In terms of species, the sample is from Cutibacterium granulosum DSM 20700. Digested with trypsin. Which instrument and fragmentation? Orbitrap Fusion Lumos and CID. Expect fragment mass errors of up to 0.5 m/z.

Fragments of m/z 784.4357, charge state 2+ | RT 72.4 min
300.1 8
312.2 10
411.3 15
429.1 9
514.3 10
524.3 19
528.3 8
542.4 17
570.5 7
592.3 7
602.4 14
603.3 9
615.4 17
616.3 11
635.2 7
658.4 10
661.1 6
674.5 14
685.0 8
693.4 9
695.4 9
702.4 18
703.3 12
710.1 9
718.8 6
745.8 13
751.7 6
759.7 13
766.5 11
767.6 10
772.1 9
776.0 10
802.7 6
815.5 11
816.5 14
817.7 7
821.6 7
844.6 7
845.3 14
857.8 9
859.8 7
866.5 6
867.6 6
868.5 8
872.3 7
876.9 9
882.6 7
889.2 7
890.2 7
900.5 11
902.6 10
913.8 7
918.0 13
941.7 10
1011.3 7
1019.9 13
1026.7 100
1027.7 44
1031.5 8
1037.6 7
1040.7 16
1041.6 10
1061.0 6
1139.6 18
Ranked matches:
1) ELGELPGDVADLIVK: high, 90%
Calculated mass: 1566.8505 Da
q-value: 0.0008
Organism: Cutibacterium granulosum
Precursor neutral mass: 1566.857 Da
Order not fixed by the main ion series: E1-G3, P6-V9, A10-K15
Peak labels:
300.1 8 b3
312.2 10 unknown
411.3 15 b4-H2O
429.1 9 b4
514.3 10 unknown
524.3 19 b5-H2O
528.3 8 unknown
542.4 17 b5
570.5 7 unknown
592.3 7 unknown
602.4 14 unknown
603.3 9 unknown
615.4 17 unknown
616.3 11 unknown
635.2 7 y12++
658.4 10 y6
661.1 6 unknown
674.5 14 unknown
685.0 8 unknown
693.4 9 unknown
695.4 9 unknown
702.4 18 unknown
703.3 12 unknown
710.1 9 unknown
718.8 6 unknown
745.8 13 unknown
751.7 6 unknown
759.7 13 unknown
766.5 11 unknown
767.6 10 unknown
772.1 9 unknown
776.0 10 unknown
802.7 6 unknown
815.5 11 unknown
816.5 14 unknown
817.7 7 unknown
821.6 7 unknown
844.6 7 unknown
845.3 14 unknown
857.8 9 unknown
859.8 7 unknown
866.5 6 unknown
867.6 6 unknown
868.5 8 unknown
872.3 7 unknown
876.9 9 unknown
882.6 7 a9
889.2 7 unknown
890.2 7 unknown
900.5 11 unknown
902.6 10 unknown
913.8 7 unknown
918.0 13 unknown
941.7 10 unknown
1011.3 7 unknown
1019.9 13 unknown
1026.7 100 y10
1027.7 44 y10 isotope
1031.5 8 unknown
1037.6 7 unknown
1040.7 16 unknown
1041.6 10 unknown
1061.0 6 unknown
1139.6 18 y11